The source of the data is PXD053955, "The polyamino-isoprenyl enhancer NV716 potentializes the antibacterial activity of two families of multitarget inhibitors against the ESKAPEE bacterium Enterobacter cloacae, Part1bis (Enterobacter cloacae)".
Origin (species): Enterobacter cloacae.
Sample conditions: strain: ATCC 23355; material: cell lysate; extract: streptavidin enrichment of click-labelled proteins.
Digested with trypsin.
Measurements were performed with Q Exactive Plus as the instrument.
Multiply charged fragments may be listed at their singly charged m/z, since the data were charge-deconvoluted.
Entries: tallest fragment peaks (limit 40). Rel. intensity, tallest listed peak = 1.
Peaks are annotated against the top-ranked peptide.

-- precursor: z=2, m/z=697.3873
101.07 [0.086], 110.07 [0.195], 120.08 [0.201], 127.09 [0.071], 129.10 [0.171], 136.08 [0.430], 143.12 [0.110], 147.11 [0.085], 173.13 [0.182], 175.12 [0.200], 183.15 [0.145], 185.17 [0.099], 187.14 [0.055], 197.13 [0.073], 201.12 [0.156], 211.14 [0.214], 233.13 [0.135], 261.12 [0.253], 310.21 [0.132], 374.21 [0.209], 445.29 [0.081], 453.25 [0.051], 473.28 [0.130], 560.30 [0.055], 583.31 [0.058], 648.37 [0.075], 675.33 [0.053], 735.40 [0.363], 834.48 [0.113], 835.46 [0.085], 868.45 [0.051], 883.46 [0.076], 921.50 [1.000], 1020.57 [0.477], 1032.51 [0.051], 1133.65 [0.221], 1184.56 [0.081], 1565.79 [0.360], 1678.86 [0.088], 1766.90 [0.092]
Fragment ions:
mz,ion
136.08,imm. Y
175.12,y1
183.15,internal-PL-CO
211.14,internal-PL
233.13,a2
261.12,b2
310.21,internal-PLV
374.21,b3
445.29,a4
473.28,b4
648.37,y6
735.40,y7
834.48,y8
921.50,y9
1020.57,y10
1133.65,y11
Proposed peptide: YPLVSVSSATITR 0.99
Theoretical neutral mass: 1392.7613 Da
Explained intensity: 62%
Bonds covered: 7 of 12
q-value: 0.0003
Source protein: DUF2971 domain-containing protein (HWQ14_22705, A0A7H8UNN2)
Position in protein: 279-291
Observed mass: 1392.760 Da
Order not shown by the fragments: Y1-P2, S8-T12